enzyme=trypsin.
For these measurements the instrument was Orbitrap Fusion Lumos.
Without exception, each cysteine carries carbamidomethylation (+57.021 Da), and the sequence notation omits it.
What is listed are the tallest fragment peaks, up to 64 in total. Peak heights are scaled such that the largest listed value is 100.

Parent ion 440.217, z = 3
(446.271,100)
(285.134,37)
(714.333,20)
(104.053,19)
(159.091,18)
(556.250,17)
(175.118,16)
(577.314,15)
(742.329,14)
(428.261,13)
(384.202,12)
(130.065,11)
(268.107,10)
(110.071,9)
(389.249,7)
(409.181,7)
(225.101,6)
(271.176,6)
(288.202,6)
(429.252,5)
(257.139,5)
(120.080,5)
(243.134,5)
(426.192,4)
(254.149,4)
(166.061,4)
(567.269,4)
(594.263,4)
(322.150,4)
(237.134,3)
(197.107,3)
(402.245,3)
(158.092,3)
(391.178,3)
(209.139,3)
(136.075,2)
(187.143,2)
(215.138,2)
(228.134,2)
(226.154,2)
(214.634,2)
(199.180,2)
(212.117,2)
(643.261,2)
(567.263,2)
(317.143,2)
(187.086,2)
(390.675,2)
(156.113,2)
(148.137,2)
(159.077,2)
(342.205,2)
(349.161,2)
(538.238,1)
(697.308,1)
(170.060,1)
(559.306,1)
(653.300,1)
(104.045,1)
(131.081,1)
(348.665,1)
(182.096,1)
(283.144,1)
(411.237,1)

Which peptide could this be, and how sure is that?
FHVGDWMGTIR
Reliability: 99%

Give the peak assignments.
{"immonium M": 104.053, "immonium H": 110.071, "immonium F": 120.080, "int(GT-CO)": 131.081, "y1-NH3": 158.092, "int(GT)": 159.077, "immonium W": 159.091, "y1": 175.118, "int(TI-CO)": 187.143, "int(HV-CO)": 209.139, "y4-H2O++": 214.634, "int(TI)": 215.138, "int(HV)": 237.134, "a2": 257.139, "y2-NH3": 271.176, "b2": 285.134, "y2": 288.202, "b3": 384.202, "y3": 389.249, "int(HVGD)": 409.181, "y4-H2O": 428.261, "y4": 446.271, "b5-H2O": 538.238, "b5": 556.250, "y5-H2O": 559.306, "y5": 577.314, "a6": 714.333, "b6": 742.329}

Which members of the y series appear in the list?
y1, y2, y3, y4 and y5.

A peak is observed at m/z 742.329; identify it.
Assignment for m/z 742.329: b6, i.e. the first 6 residues (FHVGDW), charge 1+.

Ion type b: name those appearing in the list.
b2, b3, b5 and b6.

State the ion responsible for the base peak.
What appears at m/z 446.271 is y4, namely the last 4 residues (GTIR), charge 1+.